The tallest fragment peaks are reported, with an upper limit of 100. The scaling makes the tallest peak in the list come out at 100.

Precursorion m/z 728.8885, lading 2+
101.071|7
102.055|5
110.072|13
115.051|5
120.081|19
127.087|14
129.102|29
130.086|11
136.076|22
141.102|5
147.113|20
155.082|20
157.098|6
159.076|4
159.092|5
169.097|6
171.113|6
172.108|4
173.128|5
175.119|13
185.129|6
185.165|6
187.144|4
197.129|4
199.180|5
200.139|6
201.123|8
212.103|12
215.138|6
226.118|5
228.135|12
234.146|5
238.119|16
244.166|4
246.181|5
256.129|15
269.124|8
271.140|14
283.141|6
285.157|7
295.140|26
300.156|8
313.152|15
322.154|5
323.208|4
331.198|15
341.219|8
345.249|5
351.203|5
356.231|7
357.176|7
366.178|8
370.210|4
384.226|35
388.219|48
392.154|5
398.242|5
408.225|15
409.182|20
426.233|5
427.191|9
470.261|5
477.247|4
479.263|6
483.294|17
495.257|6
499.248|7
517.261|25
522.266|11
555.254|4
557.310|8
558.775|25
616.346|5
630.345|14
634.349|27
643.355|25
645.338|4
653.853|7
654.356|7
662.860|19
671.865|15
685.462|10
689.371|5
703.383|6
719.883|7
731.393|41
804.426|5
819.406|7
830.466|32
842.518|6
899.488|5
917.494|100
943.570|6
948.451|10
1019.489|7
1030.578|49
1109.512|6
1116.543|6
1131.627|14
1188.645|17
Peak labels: 917.49 [y9]; 1030.58 [y10]; 388.22 [y4]; 731.39 [y7]; 830.47 [y8]; 129.10 [y1-H2O]; 634.35 [y13-H2O++]; 517.26 [y5]; 643.36 [y13++]; 147.11 [y1]; 409.18 [b5-H2O]; 155.08 [internal-GP]; 662.86 [y14-H2O++]; 1188.65 [y12]; 238.12 [internal-PGT-H2O]; 671.87 [y14++]; 313.15 [internal-GPGT]; 331.20 [y3]; 256.13 [internal-PGT]; 1131.63 [y11]; 630.35 [y6]; 127.09 [internal-GP-CO]; 212.10 [internal-GPG]; 522.27 [b6-H2O]; 130.09 [y1-NH3]; 427.19 [b5]; 269.12 [b3]; 201.12 [internal-LS]; 557.31 [y11-H2O++]; 300.16 [internal-IEG]; 499.25 [y5-H2O]; 719.88 [prec-H2O++]; 215.14 [internal-TL]; 899.49 [y9-H2O]; 115.05 [b1]; 102.06 [immonium E]; 173.13 [internal-LS-CO]; 234.15 [y2]; 159.08 [internal-GT]; 197.13 [internal-TL-H2O]; 187.14 [internal-TL-CO]; 370.21 [y4-H2O]
Proposed sequence: (+43.01)-AGPGTLSVTIEGPSK [99%]
Mods: carbamylation on the N-terminus
Elemental formula: C62H105N17O23
Calculated monoisotopic mass: 1455.7569 Da
Precursor error: +3.8 ppm
Explained intensity: 60%
From protein: Filamin-B (FLNB, O75369)
Protein positions: 2412-2426
Species: Homo sapiens
Neutral mass: 1455.762 Da

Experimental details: The sample was sourced from Homo sapiens. Recorded for this sample: material: cell line; strain: SNU119. The protein sample was treated with trypsin for digestion. Fragmentation type: HCD.